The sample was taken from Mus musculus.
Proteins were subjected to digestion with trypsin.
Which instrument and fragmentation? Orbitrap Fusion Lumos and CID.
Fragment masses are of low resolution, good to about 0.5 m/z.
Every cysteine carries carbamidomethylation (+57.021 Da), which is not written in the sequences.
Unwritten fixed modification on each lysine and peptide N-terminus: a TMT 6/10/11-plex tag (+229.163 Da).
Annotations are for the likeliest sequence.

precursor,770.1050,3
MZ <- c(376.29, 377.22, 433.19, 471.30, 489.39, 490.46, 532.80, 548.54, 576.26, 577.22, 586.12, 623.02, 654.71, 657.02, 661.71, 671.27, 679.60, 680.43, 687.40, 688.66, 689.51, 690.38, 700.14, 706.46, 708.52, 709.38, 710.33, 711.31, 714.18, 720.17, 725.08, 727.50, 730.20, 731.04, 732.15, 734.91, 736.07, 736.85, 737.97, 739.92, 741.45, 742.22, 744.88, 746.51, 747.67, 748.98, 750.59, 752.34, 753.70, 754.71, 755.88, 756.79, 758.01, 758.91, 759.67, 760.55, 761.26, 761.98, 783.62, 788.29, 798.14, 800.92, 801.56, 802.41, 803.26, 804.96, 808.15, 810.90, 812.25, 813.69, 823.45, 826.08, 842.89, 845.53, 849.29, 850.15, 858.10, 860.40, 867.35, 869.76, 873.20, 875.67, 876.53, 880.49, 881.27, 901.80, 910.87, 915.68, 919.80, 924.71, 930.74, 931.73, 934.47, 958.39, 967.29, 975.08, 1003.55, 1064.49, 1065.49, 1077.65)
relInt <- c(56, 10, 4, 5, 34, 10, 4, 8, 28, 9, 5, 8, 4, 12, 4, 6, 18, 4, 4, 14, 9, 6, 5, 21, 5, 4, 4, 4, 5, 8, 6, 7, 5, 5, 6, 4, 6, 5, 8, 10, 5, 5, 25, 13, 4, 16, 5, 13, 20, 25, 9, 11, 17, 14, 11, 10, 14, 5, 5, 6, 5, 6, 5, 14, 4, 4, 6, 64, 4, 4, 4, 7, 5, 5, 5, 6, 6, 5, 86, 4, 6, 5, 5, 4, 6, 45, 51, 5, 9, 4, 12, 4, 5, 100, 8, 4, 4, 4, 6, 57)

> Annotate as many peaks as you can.
376.29 y(1); 489.39 y(2); 490.46 y(2) isotope; 576.26 y(3); 577.22 y(3) isotope; 623.02 y(9)++ or b(10)-H2O++; 679.60 b(11)-H2O++; 688.66 b(11)++; 744.88 b(12)-H2O++; 753.70 b(12)++; 802.41 y(5); 803.26 y(5) isotope; 810.90 b(13)++; 849.29 b(5); 867.35 b(14)++; 910.87 b(15)++; 967.29 b(16)++; 1064.49 b(8)

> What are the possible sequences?
FQNTEAGSPTIMLLSLK (99%)

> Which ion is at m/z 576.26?
m/z 576.26 is assigned as y(3), that is, the last 3 residues (SLK), charge 1+.

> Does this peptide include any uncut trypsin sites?
It has none.